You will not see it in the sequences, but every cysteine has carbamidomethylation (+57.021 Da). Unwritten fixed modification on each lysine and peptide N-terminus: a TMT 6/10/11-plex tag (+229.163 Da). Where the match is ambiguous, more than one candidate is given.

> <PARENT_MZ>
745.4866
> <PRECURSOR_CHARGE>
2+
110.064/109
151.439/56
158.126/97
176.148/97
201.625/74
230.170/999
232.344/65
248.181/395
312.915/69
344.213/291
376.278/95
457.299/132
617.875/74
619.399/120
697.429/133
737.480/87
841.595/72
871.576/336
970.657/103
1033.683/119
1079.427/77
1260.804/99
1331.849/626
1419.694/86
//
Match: NLGKVGSK, 0.99
Modified residues: only the fixed ones
Theoretical neutral mass: 1488.9596 Da
Intensity explained: 50%
Backbone bonds with an ion: 5 of 7
Protein: Albumin (ALB, P02768)
Organism: Homo sapiens
Neutral mass: 1488.959 Da
Assigned peaks: 230.170 is tag ion, 344.213 is b1, 376.278 is y1, 457.299 is b2, 619.399 is y4, 871.576 is b4, 970.657 is b5, 1033.683 is y6

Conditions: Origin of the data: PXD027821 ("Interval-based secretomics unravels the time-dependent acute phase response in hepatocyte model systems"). The biological source of the sample is Homo sapiens. Sample details: material: secretome (cell culture supernatant). Protein cleavage by trypsin. MS instrument: Q Exactive.